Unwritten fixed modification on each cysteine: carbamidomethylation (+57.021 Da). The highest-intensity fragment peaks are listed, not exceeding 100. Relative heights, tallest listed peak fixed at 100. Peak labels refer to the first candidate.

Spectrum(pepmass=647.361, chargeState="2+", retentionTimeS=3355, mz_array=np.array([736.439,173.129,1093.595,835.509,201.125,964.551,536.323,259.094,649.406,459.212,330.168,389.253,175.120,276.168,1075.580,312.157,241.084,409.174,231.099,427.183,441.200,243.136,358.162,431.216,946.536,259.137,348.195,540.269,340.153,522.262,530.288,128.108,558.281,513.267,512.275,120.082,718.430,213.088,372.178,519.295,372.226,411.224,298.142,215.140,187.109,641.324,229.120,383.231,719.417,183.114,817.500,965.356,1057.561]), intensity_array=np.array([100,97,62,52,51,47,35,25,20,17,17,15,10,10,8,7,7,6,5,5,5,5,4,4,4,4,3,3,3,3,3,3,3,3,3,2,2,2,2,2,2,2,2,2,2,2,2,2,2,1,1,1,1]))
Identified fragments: 175.120 [y1 +R], 276.168 [y2 +T], 389.253 [y3 +L], 536.323 [y4 +F], 649.406 [y5 +L], 736.439 [y6 +S], 835.509 [y7 +V], 964.551 [y8 +E], 1093.595 [y9 +E], 201.125 [b2 +SL], 330.168 [b3 +E], 459.212 [b4 +E], 558.281 [b5 +V], 372.226 [y3-NH3], 519.295 [y4-NH3], 718.430 [y6-H2O], 719.417 [y6-NH3], 817.500 [y7-H2O], 946.536 [y8-H2O], 1075.580 [y9-H2O], 183.114 [b2-H2O], 312.157 [b3-H2O], 441.200 [b4-H2O], 540.269 [b5-H2O], 173.129 [a2], 431.216 [a4], 530.288 [a5], 187.109 [VS internal], 215.140 [LT internal], 229.120 [EV internal], 231.099 [EE-CO internal], 241.084 [EE-H2O internal], 243.136 [LE internal], 259.094 [EE internal], 340.153 [EEV-H2O internal], 348.195 [SLF internal], 358.162 [EEV internal], 372.178 [LEE internal], 120.082 [immonium F]
Best hit: SLEEVSLFLTR
Confidence: 0.99
Chemical formula: C58H96N14O19; Calculated monoisotopic mass: 1292.6976 Da; From protein: Pleckstrin homology domain-containing family S member 1 (PLEKHS1, Q5SXH7); Observed mass: 1292.707 Da; Order not shown by the fragments: S1-L2

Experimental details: organism=Homo sapiens. The experiment used HCD for fragmentation.